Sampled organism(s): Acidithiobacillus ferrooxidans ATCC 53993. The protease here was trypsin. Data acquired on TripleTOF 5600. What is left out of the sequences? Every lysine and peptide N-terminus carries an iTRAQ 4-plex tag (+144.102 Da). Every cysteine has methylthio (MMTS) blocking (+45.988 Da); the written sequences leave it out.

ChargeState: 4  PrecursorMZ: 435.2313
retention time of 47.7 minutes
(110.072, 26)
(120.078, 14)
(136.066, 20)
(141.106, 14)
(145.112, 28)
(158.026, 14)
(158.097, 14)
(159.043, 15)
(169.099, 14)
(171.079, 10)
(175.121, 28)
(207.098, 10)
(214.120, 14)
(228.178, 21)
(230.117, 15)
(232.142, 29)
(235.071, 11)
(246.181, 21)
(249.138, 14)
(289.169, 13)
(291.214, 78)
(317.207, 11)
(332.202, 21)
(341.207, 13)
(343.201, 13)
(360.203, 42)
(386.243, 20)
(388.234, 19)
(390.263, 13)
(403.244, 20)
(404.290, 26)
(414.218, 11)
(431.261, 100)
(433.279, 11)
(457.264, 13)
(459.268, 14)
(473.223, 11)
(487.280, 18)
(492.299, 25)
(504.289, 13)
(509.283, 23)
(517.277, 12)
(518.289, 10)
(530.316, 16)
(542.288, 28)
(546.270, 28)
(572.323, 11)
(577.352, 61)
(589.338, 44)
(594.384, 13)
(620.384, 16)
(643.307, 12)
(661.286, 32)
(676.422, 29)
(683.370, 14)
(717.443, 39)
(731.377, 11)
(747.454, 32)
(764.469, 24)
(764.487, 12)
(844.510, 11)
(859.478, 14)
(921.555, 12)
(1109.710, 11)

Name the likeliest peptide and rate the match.
SQADDTDPAVFRK
Confidence in the match: very strong

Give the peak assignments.
ion	m/z
b1	232.142
y1	291.214
a2	332.202
b2	360.203
a3	403.244
b3-NH3	414.218
y8-H2O^2+	530.316
b4	546.270
y3-NH3	577.352
y3	594.384
b5	661.286
y4-NH3	676.422
y5-NH3	747.454
y5	764.487
y6-NH3	844.510

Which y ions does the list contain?
y1, y3 and y5.

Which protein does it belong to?
Uncharacterized protein (DN052_14835, A0A2W1JZT8), residues 77 to 89.

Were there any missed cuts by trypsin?
Cleavage did not occur after R12; the total is 1.

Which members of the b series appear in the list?
b1, b2, b4 and b5.